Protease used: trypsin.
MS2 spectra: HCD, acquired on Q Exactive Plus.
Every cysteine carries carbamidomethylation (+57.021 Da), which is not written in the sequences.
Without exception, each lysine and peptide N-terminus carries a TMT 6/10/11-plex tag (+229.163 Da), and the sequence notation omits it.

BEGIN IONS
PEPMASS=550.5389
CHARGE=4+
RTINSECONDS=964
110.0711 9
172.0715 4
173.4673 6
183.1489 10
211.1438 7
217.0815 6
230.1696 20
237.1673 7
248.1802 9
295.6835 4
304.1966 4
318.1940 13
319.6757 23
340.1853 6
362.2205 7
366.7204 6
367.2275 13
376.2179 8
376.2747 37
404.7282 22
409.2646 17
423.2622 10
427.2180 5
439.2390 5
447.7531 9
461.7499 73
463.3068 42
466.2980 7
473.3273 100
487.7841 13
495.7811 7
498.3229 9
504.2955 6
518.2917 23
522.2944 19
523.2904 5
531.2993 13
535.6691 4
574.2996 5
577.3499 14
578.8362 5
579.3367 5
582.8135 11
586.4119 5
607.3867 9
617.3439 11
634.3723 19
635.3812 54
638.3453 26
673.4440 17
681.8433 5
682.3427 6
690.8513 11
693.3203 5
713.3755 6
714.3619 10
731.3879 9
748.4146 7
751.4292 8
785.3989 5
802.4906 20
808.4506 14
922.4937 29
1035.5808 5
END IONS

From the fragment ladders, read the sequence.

Precursor record: m/z 550.5389 | charge 4+ | neutral mass 2198.126 Da.

Reading the y ions from the C-terminus, with water plus a proton (19.018) as the start:
y1 376.2747: +357.2569 = K(+229.16)
y2 463.3068: +87.0321 = S
y3 577.3499: +114.0431 = N
y4 634.3723: +57.0224 = G
y5 748.4146: +114.0423 = N
The whole peptide (MH+) lies 1450.72 above the last y ion, matching a stretch of undetermined residues

The b-ion series, read from the N-terminus, with a start of 1.007 (one proton):
b1 367.2275: +366.2202 = H with the terminal +229.16
b2 466.2980: +99.0705 = V
b4 638.3453: +172.0473 = a gap, perhaps D + G
b5 751.4292: +113.0839 = L/I
b6 808.4506: +57.0214 = G
b7 922.4937: +114.0431 = N
b8 1035.5808: +113.0871 = L/I

The complement of y 748.4146 lies 416.15 from b 1035.5808: a stretch of undetermined residues

Putting the steps together: HV[gap 172.0473]LGNL[gap 416.15]NGNSK. This is not a full sequence. Any L could be I.

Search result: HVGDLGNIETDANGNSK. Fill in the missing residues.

172.0473 Da is GD, whose residues add up to 172.048.
416.15 Da is ETDA, whose residues add up to 416.154.
Total: 2198.133 Da calculated, 2198.126 Da from the precursor.

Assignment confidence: almost certain, 99%
Annotation: 376.2747 (y1); 463.3068 (y2); 577.3499 (y3); 634.3723 (y4); 748.4146 (y5); 367.2275 (b1); 466.2980 (b2); 638.3453 (b4); 319.6757 (b4++); 751.4292 (b5); 376.2179 (b5++); 808.4506 (b6); 404.7282 (b6++); 922.4937 (b7); 461.7499 (b7++); 1035.5808 (b8); 518.2917 (b8++); 582.8135 (b9++); 690.8513 (b11++); 617.3439 (y4-NH3); 731.3879 (y5-NH3); 574.2996 (b9-NH3++); 681.8433 (b11-H2O++); 682.3427 (b11-NH3++); 172.0715 (internal GN); 217.0815 (internal TD); 110.0711 (Imm-H); 230.1696 (intact tag)